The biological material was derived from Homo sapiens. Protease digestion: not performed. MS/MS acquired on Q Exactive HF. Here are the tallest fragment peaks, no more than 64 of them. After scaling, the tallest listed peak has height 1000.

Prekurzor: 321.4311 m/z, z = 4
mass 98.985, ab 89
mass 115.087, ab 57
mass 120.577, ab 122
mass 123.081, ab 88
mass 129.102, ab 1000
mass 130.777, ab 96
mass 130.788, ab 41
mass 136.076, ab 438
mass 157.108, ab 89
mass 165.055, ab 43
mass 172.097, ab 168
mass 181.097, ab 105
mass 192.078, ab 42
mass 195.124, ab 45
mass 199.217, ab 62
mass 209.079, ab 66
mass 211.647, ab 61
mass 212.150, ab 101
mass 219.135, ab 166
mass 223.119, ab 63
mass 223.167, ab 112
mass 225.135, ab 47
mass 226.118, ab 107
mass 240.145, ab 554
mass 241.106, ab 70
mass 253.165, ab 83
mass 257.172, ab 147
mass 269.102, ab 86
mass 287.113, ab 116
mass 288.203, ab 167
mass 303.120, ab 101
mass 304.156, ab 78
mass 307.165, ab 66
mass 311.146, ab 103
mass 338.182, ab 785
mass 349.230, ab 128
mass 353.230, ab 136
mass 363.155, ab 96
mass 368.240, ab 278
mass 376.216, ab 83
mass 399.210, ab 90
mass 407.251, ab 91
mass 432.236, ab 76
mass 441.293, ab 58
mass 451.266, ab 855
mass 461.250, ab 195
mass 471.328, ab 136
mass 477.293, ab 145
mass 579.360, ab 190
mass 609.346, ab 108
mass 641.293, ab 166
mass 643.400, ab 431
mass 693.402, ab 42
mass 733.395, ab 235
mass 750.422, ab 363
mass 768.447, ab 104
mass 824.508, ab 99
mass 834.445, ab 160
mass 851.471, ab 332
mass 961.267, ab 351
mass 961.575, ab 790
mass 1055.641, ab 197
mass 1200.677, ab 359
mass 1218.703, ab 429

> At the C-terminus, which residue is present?
That is tyrosine (Y).

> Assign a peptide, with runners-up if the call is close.
1) RM[Oxidation]KTGNKIRY, 0.99

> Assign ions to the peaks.
  136.076 Imm-Y
  240.145 b2-CH4SO
  287.113 b2-NH3
  338.182 y2
  368.240 b3-CH4SO
  432.236 b3
  451.266 y3
  579.360 y4
  693.402 y5
  733.395 y6-NH3
  750.422 y6
  768.447 b7-CH4SO
  834.445 y7-NH3
  851.471 y7